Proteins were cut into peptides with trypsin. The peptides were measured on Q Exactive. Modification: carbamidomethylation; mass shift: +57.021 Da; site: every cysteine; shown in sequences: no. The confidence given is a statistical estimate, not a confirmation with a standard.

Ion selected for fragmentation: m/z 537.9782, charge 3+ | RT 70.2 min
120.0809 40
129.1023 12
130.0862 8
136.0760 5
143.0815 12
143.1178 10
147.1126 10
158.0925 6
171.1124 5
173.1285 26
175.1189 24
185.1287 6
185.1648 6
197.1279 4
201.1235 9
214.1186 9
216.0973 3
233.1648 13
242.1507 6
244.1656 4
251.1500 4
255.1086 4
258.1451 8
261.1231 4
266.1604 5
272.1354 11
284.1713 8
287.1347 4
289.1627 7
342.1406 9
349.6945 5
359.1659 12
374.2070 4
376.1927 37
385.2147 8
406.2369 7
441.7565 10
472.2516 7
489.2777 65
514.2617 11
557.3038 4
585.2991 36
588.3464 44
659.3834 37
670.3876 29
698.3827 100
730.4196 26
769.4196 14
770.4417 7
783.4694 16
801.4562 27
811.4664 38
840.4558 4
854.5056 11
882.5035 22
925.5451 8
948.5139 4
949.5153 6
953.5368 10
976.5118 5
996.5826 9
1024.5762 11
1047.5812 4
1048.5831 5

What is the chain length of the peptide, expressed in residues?
15 residues in total.

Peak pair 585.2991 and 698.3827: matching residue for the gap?
Gap 113.0836: leucine or isoleucine (L/I), residue mass 113.0841.

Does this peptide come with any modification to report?
Negative.

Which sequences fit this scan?
IRDEALIAAAVLSNR - 99%

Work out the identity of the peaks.
175.1189,y1+
289.1627,y2+
376.1927,y3+
489.2777,y4+
588.3464,y5+
659.3834,y6+
730.4196,y7+
801.4562,y8+
385.2147,b3+
514.2617,b4+
585.2991,b5+
698.3827,b6+
349.6945,b6++
811.4664,b7+
406.2369,b7++
882.5035,b8+
441.7565,b8++
953.5368,b9+
1024.5762,b10+
158.0925,y1-NH3+
272.1354,y2-NH3+
359.1659,y3-NH3+
472.2516,y4-NH3+
557.3038,a5+
670.3876,a6+
783.4694,a7+
854.5056,a8+
925.5451,a9+
996.5826,a10+
143.0815,int AA
143.1178,int AV-CO
171.1124,int AV
173.1285,int LS-CO
185.1287,int AL
201.1235,int LS
214.1186,int AAA
242.1507,int AAV

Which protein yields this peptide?
Chaperone protein ClpB (clpB, Q73K92), residues 365 to 379.

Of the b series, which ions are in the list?
b3, b4, b5, b6, b7, b8, b9 and b10.

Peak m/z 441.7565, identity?
The peak at m/z 441.7565 belongs to b8++, i.e. the first 8 residues (IRDEALIA), charge 2+.